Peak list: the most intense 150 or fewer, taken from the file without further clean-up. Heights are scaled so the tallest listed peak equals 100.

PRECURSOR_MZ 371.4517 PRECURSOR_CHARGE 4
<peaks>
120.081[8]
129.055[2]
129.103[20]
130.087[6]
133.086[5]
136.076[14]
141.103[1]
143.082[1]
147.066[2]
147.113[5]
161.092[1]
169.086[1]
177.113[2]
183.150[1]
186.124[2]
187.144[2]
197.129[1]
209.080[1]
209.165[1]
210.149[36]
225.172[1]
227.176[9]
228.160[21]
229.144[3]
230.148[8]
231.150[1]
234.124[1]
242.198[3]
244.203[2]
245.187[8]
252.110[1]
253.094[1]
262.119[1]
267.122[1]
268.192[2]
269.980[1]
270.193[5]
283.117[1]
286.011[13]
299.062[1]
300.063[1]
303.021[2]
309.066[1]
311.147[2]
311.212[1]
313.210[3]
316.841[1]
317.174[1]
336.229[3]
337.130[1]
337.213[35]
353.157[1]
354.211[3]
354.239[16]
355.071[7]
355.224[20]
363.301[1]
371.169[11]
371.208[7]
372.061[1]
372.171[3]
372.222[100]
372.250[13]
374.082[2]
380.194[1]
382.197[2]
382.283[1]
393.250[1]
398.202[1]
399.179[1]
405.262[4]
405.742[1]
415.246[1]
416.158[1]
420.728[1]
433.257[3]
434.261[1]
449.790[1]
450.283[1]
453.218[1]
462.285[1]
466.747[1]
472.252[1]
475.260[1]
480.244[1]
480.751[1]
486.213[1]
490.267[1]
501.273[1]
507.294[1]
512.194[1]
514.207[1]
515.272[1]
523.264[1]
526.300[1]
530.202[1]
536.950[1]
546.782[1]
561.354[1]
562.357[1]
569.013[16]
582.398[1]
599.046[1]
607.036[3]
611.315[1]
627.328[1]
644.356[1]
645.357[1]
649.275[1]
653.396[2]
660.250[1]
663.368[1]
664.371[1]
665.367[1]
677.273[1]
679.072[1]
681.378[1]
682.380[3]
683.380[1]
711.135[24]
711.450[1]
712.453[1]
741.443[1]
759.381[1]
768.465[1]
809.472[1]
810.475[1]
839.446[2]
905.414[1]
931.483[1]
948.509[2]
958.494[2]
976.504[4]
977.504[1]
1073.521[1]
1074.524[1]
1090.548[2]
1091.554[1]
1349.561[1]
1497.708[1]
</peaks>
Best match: RLYKYDHNFVK
How sure: 99%
Modifications: none
Calculated mass: 1481.7779 Da
Matched intensity: 17%
Bonds covered: 8 of 10
From protein: Dipeptidyl peptidase 1 (CTSC, P53634)
Location: 166-176
Organism: Homo sapiens
Observed mass: 1481.778 Da
Order not fixed by the main ion series: R1-L2, F9-V10
Ions assigned:
y1	147.113
y3	393.250
y3++	197.129
y4	507.294
y5	644.356
y6	759.381
y6++	380.194
b2	270.193
b3	433.257
b4	561.354
b6	839.446
b7	976.504
b8	1090.548
y1-H2O	129.103
y1-NH3	130.087
y4-NH3	490.267
y5-NH3	627.328
y7-NH3	905.414
b3-H2O	415.246
b7-H2O	958.494
b7-NH3++	480.244
b8-NH3	1073.521
a2	242.198
a3	405.262
a7	948.509
F immonium	120.081
Y immonium	136.076
b3 13C	434.261
b4 13C	562.357
y5 13C	645.357
b7 13C	977.504
b8-NH3 13C	1074.524
b8 13C	1091.554

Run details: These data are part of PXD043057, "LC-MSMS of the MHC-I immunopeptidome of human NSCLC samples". Organism: Homo sapiens. Sample details: material: lung tumor tissue; clinical group: non-small cell lung carcinoma; extract: MHC class I immunoprecipitation (W6/32), eluted peptides. The samples were not digested with a protease. Instrument for these spectra: orbitrap.